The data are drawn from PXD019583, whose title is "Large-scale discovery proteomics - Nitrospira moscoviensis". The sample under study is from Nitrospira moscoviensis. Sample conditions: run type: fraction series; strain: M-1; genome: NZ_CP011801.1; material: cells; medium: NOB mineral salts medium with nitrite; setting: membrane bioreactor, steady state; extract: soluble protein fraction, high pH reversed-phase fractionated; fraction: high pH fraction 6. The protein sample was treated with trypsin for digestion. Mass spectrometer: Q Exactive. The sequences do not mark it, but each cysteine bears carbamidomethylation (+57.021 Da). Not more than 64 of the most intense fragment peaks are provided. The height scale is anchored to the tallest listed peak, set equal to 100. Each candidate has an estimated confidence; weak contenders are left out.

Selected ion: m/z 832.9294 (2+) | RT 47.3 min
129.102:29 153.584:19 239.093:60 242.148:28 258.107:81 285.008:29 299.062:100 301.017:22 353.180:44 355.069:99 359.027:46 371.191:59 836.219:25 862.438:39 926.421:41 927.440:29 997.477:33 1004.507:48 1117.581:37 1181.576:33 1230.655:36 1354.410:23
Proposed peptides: {"EQIILAAPM[Oxidation]HPLCR": "probable"}
Formula: C72H121N21O20S2; Calculated mass: 1663.8538 Da; Mass error: -5.7 ppm; Bond coverage: 5 of 13; Organism: Nitrospira moscoviensis; Measured neutral mass: 1663.844 Da
Peaks accounted for:
ion	m/z
b2	258.107
b3-H2O	353.180
b3	371.191
y7	926.421
y8	997.477
y9-CH4SO	1004.507
y10-CH4SO	1117.581
y10	1181.576